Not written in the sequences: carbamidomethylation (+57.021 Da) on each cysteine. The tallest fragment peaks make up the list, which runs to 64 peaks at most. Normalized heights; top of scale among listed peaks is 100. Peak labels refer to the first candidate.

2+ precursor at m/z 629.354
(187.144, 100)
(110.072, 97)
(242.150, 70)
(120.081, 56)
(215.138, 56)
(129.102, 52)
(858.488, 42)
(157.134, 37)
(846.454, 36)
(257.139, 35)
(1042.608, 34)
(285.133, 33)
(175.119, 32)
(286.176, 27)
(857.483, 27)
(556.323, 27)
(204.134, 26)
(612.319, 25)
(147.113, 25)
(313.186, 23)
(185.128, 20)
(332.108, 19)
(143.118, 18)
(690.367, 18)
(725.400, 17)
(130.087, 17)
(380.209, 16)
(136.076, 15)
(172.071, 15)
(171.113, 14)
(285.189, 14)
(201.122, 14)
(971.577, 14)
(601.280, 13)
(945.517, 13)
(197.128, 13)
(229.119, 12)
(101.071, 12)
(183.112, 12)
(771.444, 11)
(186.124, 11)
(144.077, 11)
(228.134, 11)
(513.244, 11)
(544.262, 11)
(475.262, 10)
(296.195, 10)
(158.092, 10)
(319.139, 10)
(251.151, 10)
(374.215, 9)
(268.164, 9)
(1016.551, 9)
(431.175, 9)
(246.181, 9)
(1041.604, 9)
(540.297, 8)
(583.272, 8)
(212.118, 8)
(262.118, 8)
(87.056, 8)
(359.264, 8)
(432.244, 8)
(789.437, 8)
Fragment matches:
147.113  y1 +K
246.181  y2 +V
359.264  y3 +L
690.367  y6 +TDD
789.437  y7 +V
846.454  y8 +G
945.517  y9 +V
1016.551  y10 +A
242.150  b3 +AGL
313.186  b4 +A
129.102  y1-18
130.087  y1-17
556.323  y11-18^2
101.071  a2
285.189  a4
Best candidate: AGLAVGVTDDLVK
Assignment confidence: 0.99
Modifications: none
Chemical formula: C55H96N14O19
Monoisotopic mass: 1256.6976 Da
Backbone bonds with an ion: 8 of 12
From protein: Alanine--tRNA ligase (alaS, A0A1I7N360)
Position in protein: 884-896
Residues whose order the peaks leave open: A1-L3, T8-D10

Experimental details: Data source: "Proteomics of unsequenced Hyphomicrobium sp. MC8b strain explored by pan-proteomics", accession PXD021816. The sample originates from Hyphomicrobium sp. MC8b. Sample conditions: strain: MC8b; material: cells; medium: mineral minimal medium; time: exponential phase; genome: PRJEB40967. Digestion of the proteins employed trypsin. Data were collected on Q Exactive HF.